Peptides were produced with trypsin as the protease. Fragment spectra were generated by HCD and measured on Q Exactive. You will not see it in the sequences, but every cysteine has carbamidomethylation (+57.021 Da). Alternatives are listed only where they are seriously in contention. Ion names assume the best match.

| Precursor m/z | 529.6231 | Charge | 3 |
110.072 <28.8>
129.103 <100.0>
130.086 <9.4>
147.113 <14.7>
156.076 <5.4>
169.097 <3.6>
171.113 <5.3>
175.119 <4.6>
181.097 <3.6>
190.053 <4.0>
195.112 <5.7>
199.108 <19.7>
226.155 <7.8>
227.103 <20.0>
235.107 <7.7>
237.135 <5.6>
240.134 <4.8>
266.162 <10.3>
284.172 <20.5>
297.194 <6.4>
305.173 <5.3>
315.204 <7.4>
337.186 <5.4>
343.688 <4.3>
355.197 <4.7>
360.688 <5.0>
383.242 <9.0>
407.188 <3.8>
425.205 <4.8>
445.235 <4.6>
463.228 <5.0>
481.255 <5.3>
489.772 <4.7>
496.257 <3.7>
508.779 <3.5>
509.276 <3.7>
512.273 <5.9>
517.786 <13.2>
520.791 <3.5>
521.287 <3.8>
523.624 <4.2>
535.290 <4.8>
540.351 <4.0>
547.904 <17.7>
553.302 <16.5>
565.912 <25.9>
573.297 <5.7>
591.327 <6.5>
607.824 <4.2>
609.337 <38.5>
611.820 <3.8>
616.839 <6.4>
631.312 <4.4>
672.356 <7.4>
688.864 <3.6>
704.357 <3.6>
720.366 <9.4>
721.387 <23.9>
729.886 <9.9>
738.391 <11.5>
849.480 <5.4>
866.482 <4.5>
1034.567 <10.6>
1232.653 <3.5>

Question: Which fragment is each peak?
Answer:
ion	m/z
immonium H	110.072
y1-H2O	129.103
y1-NH3	130.086
y1	147.113
b3-H2O(2+)	169.097
int. PT-CO	171.113
int. PT-H2O	181.097
int. PT	199.108
b2	226.155
int. PE	227.103
int. VH	237.135
y2-H2O	266.162
y2	284.172
int. PAK	297.194
y5(2+)	305.173
b3-H2O	337.186
b3	355.197
y6-H2O(2+)	360.688
y3	383.242
int. PEPT	425.205
int. PEVH	463.228
b9-NH3(2+)	481.255
b9(2+)	489.772
y9-H2O(2+)	508.779
y9-NH3(2+)	509.276
y4	512.273
y9(2+)	517.786
precursor-H2O(3+)	523.624
b5-H2O	535.290
b5	553.302
y5-H2O	591.327
y11-H2O(2+)	607.824
y5	609.337
y11(2+)	616.839
y12-H2O(2+)	672.356
b7-NH3	704.357
y6-H2O	720.366
b7	721.387
y13(2+)	729.886
y6	738.391
b8	849.480
y7	866.482
y9	1034.567
y11	1232.653

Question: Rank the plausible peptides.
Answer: KPEPTPAKEPEVHK
Certainty: near certain, 99%

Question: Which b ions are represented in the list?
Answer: b2, b3, b5, b7, b8 and b9.

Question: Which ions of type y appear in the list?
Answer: y1, y2, y3, y4, y5, y6, y7, y9, y11 and y13.